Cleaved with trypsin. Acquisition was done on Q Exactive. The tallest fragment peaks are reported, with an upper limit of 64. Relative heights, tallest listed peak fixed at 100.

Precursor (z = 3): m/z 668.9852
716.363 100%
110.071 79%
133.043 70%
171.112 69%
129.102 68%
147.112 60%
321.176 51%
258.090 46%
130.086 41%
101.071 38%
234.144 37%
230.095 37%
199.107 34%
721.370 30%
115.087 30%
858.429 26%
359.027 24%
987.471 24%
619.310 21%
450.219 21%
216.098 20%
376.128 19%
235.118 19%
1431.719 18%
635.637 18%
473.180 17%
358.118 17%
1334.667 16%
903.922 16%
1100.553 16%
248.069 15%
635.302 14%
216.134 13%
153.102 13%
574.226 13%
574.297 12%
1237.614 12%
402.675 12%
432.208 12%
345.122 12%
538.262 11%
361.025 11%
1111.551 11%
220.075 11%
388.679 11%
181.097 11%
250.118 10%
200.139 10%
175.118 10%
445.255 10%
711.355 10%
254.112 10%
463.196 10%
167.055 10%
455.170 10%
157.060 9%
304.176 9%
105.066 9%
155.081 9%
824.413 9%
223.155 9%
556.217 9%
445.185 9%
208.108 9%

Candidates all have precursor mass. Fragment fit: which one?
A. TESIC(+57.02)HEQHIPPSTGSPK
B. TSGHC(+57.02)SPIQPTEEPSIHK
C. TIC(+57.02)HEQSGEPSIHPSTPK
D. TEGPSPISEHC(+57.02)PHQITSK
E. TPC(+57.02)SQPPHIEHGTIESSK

E, sequence TPC(+57.02)SQPPHIEHGTIESSK. A count of matched b and y ions gives 1 for A, 1 for B, 1 for C, 2 for D and 16 for E.

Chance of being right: 99%
Fragment annotation: 716.363 (y13²⁺) | 110.071 (immonium H) | 133.043 (immonium C(cam)) | 171.112 (a2) | 129.102 (y1-H2O) | 147.112 (y1) | 321.176 (y3) | 258.090 (int. PC(+57.02)) | 130.086 (y1-NH3) | 101.071 (immonium Q) | 234.144 (y2) | 230.095 (int. PC(+57.02)-CO) | 199.107 (b2) | 721.370 (y7) | 858.429 (y8) | 987.471 (y9) | 619.310 (y11²⁺) | 450.219 (y4) | 216.098 (int. SQ) | 376.128 (int. C(+57.02)SQ) | 235.118 (int. PH) | 1431.719 (y13) | 635.637 (y17³⁺ M+1) | 473.180 (int. PC(+57.02)SQ) | 358.118 (int. C(+57.02)SQ-H2O) | 1334.667 (y12) | 903.922 (y16²⁺) | 1100.553 (y10) | 248.069 (int. C(+57.02)S) | 635.302 (y17³⁺) | 216.134 (y2-H2O) | 574.226 (b5) | 574.297 (int. PPHIE) | 1237.614 (y11) | 432.208 (y4-H2O) | 345.122 (int. PC(+57.02)S) | 220.075 (int. C(+57.02)S-CO) | 181.097 (b2-H2O) | 445.255 (int. PPHI) | 711.355 (int. PPHIEH) | 556.217 (b5-H2O)